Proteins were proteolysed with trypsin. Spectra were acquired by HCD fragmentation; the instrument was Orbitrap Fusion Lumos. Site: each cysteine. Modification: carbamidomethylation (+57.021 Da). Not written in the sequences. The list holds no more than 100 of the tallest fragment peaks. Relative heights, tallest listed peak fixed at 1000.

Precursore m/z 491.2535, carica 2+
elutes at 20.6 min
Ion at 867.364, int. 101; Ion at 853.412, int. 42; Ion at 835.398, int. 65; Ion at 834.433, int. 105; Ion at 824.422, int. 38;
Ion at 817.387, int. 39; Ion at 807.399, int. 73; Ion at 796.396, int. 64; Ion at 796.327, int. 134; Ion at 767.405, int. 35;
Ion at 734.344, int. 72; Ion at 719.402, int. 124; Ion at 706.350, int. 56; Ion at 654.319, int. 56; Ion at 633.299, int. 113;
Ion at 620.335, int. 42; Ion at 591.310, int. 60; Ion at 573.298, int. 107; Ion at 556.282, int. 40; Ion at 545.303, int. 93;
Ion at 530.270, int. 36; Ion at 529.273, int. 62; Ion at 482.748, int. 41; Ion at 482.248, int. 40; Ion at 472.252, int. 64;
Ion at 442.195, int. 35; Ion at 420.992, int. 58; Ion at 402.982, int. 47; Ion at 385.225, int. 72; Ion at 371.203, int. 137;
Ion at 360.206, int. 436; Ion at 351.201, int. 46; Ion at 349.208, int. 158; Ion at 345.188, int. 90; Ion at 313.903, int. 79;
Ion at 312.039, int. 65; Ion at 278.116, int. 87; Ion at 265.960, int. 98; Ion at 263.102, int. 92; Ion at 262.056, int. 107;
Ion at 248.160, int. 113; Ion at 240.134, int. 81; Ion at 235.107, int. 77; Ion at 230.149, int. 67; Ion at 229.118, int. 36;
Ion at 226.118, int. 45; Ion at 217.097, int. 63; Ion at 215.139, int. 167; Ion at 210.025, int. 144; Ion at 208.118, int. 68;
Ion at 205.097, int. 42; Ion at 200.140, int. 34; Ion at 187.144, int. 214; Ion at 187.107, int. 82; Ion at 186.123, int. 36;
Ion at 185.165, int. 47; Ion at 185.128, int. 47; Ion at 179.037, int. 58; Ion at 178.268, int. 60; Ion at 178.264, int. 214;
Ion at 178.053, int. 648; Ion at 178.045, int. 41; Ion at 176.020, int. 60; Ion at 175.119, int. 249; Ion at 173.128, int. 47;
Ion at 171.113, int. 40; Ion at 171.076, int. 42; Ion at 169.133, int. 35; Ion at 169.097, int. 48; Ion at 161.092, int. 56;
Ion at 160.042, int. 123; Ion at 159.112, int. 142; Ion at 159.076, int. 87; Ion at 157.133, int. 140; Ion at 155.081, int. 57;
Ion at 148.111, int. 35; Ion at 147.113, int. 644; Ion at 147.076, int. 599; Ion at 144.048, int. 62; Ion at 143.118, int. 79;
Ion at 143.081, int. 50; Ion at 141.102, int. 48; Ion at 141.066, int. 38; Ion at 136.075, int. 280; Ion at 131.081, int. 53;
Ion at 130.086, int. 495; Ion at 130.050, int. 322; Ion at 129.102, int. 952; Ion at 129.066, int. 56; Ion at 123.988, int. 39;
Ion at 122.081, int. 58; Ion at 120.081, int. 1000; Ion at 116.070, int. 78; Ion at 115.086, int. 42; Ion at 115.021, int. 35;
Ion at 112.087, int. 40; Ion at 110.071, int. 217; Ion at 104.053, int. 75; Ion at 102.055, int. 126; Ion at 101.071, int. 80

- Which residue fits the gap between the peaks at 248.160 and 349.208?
  Between the peaks lies a gap of 101.048, matching threonine (T), for which the residue mass is 101.048.

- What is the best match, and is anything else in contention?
  FDVRDTTK 0.99

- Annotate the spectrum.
  112.087 immonium R-NH3, 120.081 immonium F, 129.102 y1-H2O, 130.086 y1-NH3, 147.113 y1, 230.149 y2-H2O, 235.107 a2, 248.160 y2, 263.102 b2, 349.208 y3, 351.201 y6-H2O++, 360.206 y6++, 371.203 int. DVR, 472.252 int. VRDT, 482.248 p-H2O++, 482.748 p-H2O++ isotope, 620.335 y5, 633.299 b5, 706.350 a6, 719.402 y6, 734.344 b6, 807.399 a7, 817.387 b7-H2O, 834.433 y7, 835.398 b7

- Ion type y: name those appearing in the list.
  y1, y2, y3, y5, y6 and y7.